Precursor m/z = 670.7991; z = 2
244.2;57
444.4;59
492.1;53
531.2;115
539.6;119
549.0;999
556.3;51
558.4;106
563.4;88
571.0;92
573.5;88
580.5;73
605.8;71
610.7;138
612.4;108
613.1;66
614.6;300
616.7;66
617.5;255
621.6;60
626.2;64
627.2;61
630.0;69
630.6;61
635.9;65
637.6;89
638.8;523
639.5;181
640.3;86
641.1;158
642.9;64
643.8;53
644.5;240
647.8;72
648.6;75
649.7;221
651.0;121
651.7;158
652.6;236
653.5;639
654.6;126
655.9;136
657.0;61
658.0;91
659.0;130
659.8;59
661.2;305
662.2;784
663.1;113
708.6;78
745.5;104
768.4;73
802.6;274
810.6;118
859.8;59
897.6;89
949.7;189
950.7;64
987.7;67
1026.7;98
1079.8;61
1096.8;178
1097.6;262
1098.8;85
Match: LMM(ox)M(ox)GTAEEAPK
Conf.: near certain
Also possible: none
Mods: oxidation on M3 and oxidation on M4 | Measured neutral mass: 1339.584 Da | Order not fixed by the main ion series: P11-K12
What each peak is:
ion	m/z
y2	244.2
y4	444.4
y10++	549.0
y5	573.5
y11++	614.6
y6	644.5
parent-H2O++	662.2
y7	745.5
b7	768.4
y8	802.6
b8	897.6
y9	949.7
y9 isotope	950.7
b9	1026.7
y10	1096.8
b10	1097.6
b10 isotope	1098.8

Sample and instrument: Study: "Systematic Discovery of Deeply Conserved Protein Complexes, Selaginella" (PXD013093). The sample was prepared from Selaginella moellendorffii. Experimental condition: run type: fraction series; material: green tissue; extract: native protein extract, size exclusion chromatography; fraction: SEC fraction 23. The protein sample was treated with trypsin for digestion. The measurements were made on Orbitrap Fusion Lumos. The fragment scans are low resolution (about ±0.5 m/z).